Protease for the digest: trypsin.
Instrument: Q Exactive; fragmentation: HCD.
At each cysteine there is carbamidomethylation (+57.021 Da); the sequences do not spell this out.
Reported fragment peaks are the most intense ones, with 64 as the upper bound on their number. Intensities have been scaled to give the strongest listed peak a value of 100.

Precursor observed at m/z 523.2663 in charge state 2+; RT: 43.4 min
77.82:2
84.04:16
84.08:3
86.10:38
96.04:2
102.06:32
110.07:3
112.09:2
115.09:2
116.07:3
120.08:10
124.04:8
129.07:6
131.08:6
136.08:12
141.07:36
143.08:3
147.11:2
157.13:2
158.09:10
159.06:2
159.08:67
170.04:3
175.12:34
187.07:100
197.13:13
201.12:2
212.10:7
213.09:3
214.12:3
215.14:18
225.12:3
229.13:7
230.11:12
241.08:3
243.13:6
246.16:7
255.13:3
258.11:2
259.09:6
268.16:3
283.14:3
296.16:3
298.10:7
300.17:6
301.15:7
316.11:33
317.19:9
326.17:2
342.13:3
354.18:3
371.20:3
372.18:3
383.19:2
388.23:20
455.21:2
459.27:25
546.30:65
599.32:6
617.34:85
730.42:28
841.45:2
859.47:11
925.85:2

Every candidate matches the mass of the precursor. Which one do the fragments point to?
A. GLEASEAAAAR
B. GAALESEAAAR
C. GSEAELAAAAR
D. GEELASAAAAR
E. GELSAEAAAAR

It's D: GEELASAAAAR. Looking at matched b and y ions, we get 5 for A, 5 for B, 5 for C, 11 for D and 7 for E.

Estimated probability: 99%
Peak assignments:
187.07  b2
617.34  y7
159.08  a2
546.30  y6
86.10  immonium L/I
175.12  y1
316.11  b3
102.06  immonium E
730.42  y8
459.27  y5
388.23  y4
215.14  internal EL-CO
84.04  immonium E-H2O
230.11  internal ASA
859.47  y9
158.09  y1-NH3
317.19  y3
212.10  internal ASA-H2O
301.15  internal ASAA
229.13  y2-NH3
246.16  y2
298.10  b3-H2O
243.13  internal EL
259.09  internal EE
300.17  y3-NH3
599.32  y7-H2O
214.12  internal AAA
225.12  internal EL-H2O
371.20  y4-NH3
241.08  internal EE-H2O
143.08  internal AA
115.09  internal AA-CO
841.45  y9-H2O
112.09  immonium R-NH3